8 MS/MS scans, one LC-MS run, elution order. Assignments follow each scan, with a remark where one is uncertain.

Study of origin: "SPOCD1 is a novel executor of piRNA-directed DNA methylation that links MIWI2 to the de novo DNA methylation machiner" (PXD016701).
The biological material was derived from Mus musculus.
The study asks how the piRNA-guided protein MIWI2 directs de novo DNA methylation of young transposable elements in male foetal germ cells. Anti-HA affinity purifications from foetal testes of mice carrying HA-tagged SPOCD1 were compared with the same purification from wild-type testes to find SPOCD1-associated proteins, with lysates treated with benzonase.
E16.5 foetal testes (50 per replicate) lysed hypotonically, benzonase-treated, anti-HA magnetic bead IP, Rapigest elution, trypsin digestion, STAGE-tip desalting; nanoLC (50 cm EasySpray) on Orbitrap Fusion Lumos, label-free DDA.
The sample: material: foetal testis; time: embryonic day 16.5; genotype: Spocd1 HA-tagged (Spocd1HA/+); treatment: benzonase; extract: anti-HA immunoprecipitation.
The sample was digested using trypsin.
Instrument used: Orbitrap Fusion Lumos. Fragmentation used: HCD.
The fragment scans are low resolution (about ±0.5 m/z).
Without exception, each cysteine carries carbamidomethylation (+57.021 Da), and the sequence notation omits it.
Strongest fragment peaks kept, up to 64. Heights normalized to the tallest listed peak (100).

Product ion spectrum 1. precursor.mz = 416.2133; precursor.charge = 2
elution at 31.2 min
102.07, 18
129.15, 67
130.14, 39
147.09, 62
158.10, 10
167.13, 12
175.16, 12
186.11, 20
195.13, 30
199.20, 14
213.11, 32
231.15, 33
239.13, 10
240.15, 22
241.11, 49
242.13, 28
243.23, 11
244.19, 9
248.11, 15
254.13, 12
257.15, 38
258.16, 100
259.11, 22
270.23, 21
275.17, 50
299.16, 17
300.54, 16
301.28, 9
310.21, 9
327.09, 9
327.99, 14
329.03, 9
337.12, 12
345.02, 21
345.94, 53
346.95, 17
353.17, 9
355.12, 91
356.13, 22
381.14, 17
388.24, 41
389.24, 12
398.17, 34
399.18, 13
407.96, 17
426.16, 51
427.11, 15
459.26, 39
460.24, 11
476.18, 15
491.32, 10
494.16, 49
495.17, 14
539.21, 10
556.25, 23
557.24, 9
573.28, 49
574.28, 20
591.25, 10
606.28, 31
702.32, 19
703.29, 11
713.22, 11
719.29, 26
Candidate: EENAIQK (prob. 98%)
Elemental formula: C34H58N10O14
Residues the ladder does not order: none
Peak annotations: 102.07 (a1) | 147.09 (y1) | 231.15 (a2) | 241.11 (b2-H2O) | 257.15 (y2-H2O) | 259.11 (b2) | 275.17 (y2) | 355.12 (b3-H2O) | 388.24 (y3) | 389.24 (y3 iso1) | 426.16 (b4-H2O) | 459.26 (y4) | 460.24 (y4 iso1) | 539.21 (b5-H2O) | 556.25 (y5-NH3) | 573.28 (y5) | 574.28 (y5 iso1) | 702.32 (y6) | 703.29 (y6 iso1)

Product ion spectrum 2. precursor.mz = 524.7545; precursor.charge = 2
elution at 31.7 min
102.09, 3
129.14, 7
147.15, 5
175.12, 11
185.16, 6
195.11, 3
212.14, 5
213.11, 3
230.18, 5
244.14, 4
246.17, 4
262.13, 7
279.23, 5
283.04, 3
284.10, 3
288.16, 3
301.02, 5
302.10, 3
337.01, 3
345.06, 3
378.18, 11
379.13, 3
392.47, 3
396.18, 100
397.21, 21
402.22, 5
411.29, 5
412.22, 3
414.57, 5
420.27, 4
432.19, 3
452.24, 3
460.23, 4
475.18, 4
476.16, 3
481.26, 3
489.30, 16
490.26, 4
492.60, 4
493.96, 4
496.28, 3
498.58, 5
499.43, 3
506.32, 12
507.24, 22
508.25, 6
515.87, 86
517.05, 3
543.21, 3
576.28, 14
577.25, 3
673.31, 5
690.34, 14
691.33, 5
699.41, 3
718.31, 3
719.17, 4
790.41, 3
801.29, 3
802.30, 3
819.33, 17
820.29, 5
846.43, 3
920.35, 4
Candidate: QTENSSNLR (prob. 99%)
Elemental formula: C40H69N15O18
Residues the ladder does not order: none
Peak annotations: 175.12 (y1) | 212.14 (b2-H2O) | 230.18 (b2) | 288.16 (y2) | 402.22 (y3) | 489.30 (y4) | 490.26 (y4 iso1) | 515.87 (precursor-H2O^2) | 543.21 (b5-NH3) | 576.28 (y5) | 577.25 (y5 iso1) | 673.31 (y6-NH3) | 690.34 (y6) | 691.33 (y6 iso1) | 801.29 (y7-H2O) | 819.33 (y7) | 820.29 (y7 iso1) | 846.43 (a8) | 920.35 (y8)

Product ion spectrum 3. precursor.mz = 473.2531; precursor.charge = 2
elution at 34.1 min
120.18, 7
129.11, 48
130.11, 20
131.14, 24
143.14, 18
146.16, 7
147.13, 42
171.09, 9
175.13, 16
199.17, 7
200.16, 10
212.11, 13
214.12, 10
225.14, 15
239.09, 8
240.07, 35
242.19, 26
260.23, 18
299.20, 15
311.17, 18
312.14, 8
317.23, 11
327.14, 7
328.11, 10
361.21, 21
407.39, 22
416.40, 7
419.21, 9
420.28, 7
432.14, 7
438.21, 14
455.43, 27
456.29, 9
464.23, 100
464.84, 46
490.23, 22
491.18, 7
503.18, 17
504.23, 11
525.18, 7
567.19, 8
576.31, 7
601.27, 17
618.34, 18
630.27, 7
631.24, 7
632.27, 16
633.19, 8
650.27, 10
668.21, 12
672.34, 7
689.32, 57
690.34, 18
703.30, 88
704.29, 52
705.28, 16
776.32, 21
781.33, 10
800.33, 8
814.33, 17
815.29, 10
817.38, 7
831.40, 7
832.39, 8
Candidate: QQAQETLK (prob. 99%)
Elemental formula: C39H68N12O15
Residues the ladder does not order: none
Peak annotations: 129.11 (y1-H2O) | 147.13 (y1) | 239.09 (b2-H2O) | 240.07 (b2-NH3) | 242.19 (y2-H2O) | 260.23 (y2) | 311.17 (b3-NH3) | 328.11 (b3) | 361.21 (y3) | 438.21 (b4-H2O) | 464.23 (precursor-H2O^2) | 490.23 (y4) | 491.18 (y4 iso1) | 567.19 (b5-H2O) | 601.27 (y5-NH3) | 618.34 (y5) | 668.21 (b6-H2O) | 672.34 (y6-NH3) | 689.32 (y6) | 690.34 (y6 iso1) | 781.33 (b7-H2O) | 817.38 (y7)

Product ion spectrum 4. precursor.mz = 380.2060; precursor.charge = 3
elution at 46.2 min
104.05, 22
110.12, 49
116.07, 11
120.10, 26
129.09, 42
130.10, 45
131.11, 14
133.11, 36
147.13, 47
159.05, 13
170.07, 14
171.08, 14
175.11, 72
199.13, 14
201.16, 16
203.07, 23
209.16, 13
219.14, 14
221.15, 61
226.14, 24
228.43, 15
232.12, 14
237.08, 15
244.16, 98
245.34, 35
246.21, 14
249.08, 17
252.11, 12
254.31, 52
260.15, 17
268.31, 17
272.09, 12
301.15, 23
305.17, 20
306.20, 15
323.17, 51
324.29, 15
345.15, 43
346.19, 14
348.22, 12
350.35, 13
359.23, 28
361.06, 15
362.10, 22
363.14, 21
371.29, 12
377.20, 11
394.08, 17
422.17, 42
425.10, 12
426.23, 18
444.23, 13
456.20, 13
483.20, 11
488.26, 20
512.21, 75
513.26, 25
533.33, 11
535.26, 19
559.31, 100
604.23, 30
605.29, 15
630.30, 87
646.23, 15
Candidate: GQHVICVTPK (prob. 98%)
Elemental formula: C49H83N15O14S
Residues the ladder does not order: G1-H3
Peak annotations: 110.12 (imm. H) | 129.09 (y1-H2O) | 147.13 (y1) | 226.14 (y2-H2O) | 244.16 (y2) | 268.31 (b5^2) | 323.17 (b3) | 345.15 (y3) | 348.22 (b6^2) | 359.23 (y6^2) | 422.17 (b4) | 426.23 (y4-H2O) | 444.23 (y4) | 535.26 (b5) | 604.23 (y5) | 605.29 (y5 iso1)

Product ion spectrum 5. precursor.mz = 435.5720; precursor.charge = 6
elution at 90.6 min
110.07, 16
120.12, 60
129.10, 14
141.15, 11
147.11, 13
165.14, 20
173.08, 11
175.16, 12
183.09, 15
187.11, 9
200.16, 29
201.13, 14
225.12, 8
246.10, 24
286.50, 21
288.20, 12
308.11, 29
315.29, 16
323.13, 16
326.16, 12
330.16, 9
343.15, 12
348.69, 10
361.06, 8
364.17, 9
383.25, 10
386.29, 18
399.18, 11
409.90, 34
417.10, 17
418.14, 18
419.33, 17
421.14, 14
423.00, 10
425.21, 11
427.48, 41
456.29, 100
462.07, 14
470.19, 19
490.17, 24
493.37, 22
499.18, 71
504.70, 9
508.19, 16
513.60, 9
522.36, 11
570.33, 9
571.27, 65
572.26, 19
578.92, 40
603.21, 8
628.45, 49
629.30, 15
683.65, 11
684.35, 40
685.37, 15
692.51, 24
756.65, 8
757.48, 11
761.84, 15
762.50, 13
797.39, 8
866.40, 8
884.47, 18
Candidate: no reliable match

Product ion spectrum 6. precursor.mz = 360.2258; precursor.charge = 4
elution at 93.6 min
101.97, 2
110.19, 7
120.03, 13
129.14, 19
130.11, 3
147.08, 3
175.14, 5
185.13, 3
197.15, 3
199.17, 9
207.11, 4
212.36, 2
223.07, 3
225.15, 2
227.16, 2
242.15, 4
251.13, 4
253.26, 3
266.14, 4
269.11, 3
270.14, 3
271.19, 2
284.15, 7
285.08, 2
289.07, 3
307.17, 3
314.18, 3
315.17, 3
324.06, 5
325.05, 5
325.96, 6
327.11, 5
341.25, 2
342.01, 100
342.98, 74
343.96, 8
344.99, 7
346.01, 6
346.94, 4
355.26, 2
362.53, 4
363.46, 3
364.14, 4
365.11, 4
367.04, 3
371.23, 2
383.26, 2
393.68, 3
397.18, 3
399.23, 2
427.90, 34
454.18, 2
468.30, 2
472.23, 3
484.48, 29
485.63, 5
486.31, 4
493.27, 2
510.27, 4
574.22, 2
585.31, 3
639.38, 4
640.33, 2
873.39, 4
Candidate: ILKLPSFELLHK (prob. 99%)
Elemental formula: C70H116N16O16
Residues the ladder does not order: none
Peak annotations: 120.03 (imm. F) | 129.14 (y1-H2O) | 147.08 (y1) | 199.17 (a2 or y3^2) | 227.16 (b2) | 284.15 (y2) | 355.26 (b3) | 393.68 (y6^2) | 397.18 (y3) | 468.30 (b4) | 510.27 (y4) | 639.38 (y5) | 640.33 (y5 iso1) | 873.39 (y7)

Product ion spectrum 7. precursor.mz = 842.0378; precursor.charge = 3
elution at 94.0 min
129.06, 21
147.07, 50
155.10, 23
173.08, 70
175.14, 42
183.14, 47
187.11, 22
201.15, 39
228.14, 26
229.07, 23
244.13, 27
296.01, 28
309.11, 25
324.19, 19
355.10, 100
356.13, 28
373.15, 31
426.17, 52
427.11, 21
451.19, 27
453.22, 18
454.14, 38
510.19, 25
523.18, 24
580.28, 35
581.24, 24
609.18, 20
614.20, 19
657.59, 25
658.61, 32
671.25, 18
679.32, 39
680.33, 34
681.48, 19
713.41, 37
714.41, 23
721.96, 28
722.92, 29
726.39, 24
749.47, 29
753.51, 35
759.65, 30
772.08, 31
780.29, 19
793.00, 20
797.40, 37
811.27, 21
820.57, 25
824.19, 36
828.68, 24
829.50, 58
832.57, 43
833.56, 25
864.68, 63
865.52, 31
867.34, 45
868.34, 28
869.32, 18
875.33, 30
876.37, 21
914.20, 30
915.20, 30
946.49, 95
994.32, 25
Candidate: not identified

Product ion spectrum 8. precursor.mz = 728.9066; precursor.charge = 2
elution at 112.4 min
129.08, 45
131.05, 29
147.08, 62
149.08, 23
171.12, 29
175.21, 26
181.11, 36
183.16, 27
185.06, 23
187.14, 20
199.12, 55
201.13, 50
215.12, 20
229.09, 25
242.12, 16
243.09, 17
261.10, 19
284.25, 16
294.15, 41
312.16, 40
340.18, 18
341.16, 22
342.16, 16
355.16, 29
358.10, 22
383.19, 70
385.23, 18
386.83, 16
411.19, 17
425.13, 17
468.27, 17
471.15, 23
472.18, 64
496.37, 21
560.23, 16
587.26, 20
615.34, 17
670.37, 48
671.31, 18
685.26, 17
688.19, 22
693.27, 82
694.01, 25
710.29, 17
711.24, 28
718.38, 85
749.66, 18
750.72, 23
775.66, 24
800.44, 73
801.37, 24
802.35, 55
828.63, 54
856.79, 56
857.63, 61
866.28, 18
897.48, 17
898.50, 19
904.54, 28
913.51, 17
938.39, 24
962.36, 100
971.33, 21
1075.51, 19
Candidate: not identified